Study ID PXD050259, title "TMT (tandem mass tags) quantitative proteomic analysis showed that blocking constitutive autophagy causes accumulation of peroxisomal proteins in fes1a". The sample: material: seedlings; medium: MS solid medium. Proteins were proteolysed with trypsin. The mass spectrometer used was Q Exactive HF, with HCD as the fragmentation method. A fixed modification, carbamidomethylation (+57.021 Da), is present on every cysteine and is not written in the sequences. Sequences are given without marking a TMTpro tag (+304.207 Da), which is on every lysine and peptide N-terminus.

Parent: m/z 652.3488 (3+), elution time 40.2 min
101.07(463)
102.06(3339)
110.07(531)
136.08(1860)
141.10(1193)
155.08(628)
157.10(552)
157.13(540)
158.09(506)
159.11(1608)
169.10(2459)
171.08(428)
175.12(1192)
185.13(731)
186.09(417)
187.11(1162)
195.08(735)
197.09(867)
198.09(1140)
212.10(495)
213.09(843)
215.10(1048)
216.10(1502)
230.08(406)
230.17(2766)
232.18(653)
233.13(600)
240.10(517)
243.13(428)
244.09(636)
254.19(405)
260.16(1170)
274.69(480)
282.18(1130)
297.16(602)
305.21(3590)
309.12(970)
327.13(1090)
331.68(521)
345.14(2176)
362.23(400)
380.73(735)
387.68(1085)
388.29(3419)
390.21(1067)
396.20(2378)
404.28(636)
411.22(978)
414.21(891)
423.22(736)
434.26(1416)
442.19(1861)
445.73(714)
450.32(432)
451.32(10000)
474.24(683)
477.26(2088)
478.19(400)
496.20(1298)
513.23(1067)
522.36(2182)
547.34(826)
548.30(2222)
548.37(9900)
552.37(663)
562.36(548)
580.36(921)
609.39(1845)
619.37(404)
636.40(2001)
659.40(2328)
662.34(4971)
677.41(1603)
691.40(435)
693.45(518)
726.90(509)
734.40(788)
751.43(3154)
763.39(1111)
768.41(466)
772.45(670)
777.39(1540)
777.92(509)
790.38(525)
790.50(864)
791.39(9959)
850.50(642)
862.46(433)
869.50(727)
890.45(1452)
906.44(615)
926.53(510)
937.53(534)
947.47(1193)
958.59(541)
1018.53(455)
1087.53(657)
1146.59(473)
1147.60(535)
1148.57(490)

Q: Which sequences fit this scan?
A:
* GDANEVGASVDNAK	99%

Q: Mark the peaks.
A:
E immonium 102.06
internal-GAS-H2O 198.09
internal-GAS 216.10
whole tag 305.21
b1 362.23
y1 451.32
b2 477.26
y2 522.36
b3 548.30
y3 636.40
b4 662.34
y4-NH3 734.40
y4 751.43
a5 763.39
b5 791.39
y5 850.50
a6 862.46
b6 890.45
y6 937.53
b7 947.47
b9-H2O 1087.53

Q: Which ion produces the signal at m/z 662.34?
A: The peak at m/z 662.34 is assigned to b4, which represents the first 4 residues (GDAN), charge 1+.

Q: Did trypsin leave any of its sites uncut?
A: No missed cleavages.

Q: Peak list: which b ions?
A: b1, b2, b3, b4, b5, b6 and b7.

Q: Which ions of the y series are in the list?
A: y1, y2, y3, y4, y5 and y6.